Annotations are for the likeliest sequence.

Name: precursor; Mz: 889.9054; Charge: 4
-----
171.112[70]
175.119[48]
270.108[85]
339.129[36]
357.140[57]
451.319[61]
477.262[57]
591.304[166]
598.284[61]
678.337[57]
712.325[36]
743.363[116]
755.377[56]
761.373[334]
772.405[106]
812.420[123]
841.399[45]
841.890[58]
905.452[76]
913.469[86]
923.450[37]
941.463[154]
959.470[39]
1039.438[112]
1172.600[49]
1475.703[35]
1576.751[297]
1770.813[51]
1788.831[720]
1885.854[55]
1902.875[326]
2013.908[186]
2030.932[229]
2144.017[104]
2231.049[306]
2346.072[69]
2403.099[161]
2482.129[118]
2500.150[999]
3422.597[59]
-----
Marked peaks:
175.12: y1
772.41: y6
1172.60: y10
1475.70: y13
1576.75: y14
1788.83: y16
1902.88: y17
2030.93: y18
2144.02: y19
2231.05: y20
2346.07: y21
2403.10: y22
2500.15: y23
477.26: b2
591.30: b4
678.34: b5
755.38: y6-NH3
1770.81: y16-H2O
1885.85: y17-NH3
2013.91: y18-NH3
2482.13: y23-H2O
761.37: b6-H3PO4
959.47: b8-H3PO4
1039.44: b8-H2O
270.11: internal PGD
357.14: internal PGDS
598.28: internal PGDSLQ
Putative peptide: (tmtpro)-GDGGST(ph)PTPGDSLQNPDTSSEALSEPESQRR (95%)
Mods: a TMTpro tag on the N-terminus and phosphorylation on T6
Calculated monoisotopic mass: 3555.5923 Da
Error: +0.1 ppm
Backbone bonds with an ion: 16 of 30
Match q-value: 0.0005
From protein: Mitoguardin 2 (Miga2, A6JTY1)
Residues: 201-231
Protein's organism: Rattus norvegicus
Precursor neutral mass: 3555.592 Da

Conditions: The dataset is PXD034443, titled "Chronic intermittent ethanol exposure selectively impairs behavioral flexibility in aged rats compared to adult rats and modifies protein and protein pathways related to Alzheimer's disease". This one is from Rattus norvegicus. Conditions of this sample: material: hippocampus; time: aged (70 weeks old at start); extract: phosphopeptide enrichment; tmt mix: ethanol gavage and water gavage rats; fraction: 11. Digestion: trypsin. The mass spectrometer used for acquisition was Q Exactive HF.